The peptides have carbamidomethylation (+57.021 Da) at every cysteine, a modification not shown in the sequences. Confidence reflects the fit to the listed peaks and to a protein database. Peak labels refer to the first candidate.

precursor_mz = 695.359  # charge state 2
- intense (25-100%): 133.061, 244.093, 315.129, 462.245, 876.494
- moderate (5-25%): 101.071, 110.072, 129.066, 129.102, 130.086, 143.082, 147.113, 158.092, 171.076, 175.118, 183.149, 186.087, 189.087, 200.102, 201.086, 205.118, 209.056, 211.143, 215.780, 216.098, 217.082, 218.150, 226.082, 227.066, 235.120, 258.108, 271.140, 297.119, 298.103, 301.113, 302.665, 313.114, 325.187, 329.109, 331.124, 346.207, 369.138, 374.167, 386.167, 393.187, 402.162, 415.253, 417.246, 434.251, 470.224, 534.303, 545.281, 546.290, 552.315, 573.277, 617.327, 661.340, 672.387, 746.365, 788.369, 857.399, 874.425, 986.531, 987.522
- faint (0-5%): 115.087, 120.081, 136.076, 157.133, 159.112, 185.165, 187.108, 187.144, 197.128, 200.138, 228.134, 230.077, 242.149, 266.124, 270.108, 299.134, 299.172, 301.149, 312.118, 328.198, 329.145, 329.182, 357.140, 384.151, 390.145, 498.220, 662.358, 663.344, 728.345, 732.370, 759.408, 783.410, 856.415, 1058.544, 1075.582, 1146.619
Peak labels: 205.118 is y2 +SV; 415.253 is y4 +PI; 552.315 is y5 +H; 876.494 is y8 +PVQ; 1075.582 is y10 +AQ; 1146.619 is y11 +A; 244.093 is b2 +DQ; 315.129 is b3 +A; 386.167 is b4 +A; 187.108 is y2-H2O; 534.303 is y5-H2O; 662.358 is y6-H2O; 663.344 is y6-NH3; 986.531 is y9-H2O; 987.522 is y9-NH3; 226.082 is b2-H2O; 227.066 is b2-NH3; 297.119 is b3-H2O; 298.103 is b3-NH3; 369.138 is b4-NH3; 216.098 is a2; 271.140 is int(QAA); 325.187 is int(QPV); 462.245 is int(PVQH); 101.071 is imm Q; 110.072 is imm H
Rank 1: DQAAQPVQHPISV
Confidence: almost certain
Close rivals: none
Molecular formula: C60H96N18O20
Explained intensity: 45%
Bond coverage: 7 of 12
Stretches of unproven order: D1-Q2, P6-Q8, P10-I11, S12-V13
Likely co-fragmented peptide: TDNALQEAEAQAK/2 at m/z 694.84, with 147.113 is y1; 217.082 is b2; 218.150 is y2; 331.124 is b3; 346.207 is y3; 402.162 is b4; 417.246 is y4; 546.290 is y5; 617.327 is y6; 746.365 is y7; 874.425 is y8; 1058.544 is y10

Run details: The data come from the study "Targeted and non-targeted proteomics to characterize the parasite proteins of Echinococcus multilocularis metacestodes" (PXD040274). The sample originates from Echinococcus multilocularis. Sample details: material: metacestode vesicle tissue; method: nanoLC C18, Q Exactive, data-dependent label-free. Protease for the digest: trypsin. Precursor fragmentation: HCD.